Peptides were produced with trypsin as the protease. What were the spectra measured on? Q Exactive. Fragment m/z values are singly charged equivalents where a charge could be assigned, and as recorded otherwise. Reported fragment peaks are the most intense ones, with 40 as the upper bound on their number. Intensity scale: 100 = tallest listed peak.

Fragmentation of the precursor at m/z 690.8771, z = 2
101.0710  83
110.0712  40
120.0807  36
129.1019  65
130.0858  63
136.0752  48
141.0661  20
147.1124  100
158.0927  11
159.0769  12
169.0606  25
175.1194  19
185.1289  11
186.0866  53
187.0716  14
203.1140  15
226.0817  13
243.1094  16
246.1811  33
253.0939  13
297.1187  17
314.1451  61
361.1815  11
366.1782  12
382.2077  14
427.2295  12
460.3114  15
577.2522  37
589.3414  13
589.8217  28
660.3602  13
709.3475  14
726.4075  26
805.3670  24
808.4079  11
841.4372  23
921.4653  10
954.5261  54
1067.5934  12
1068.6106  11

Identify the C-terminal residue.
It is lysine (K).

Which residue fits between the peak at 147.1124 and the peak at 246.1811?
The step is 99.0687; valine (V) has residue mass 99.0684 and matches it.

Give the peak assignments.
Q immonium at 101.0710, H immonium at 110.0712, y1-H2O at 129.1019, y1-NH3 at 130.0858, y1 at 147.1124, a2 at 158.0927, b2-NH3 at 169.0606, b2 at 186.0866, int(NQ) at 243.1094, y2 at 246.1811, int(DH) at 253.0939, b3-NH3 at 297.1187, b3 at 314.1451, int(LDH) at 366.1782, b4 at 427.2295, y4 at 460.3114, y10-NH3++ at 589.8217, y6 at 726.4075, y7 at 841.4372, y8 at 954.5261, y9 at 1067.5934

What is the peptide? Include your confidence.
ANQLLDHETLVK (99%)

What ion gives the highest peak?
The peak at m/z 147.1124 belongs to y1, i.e. the last residue (K), charge 1+.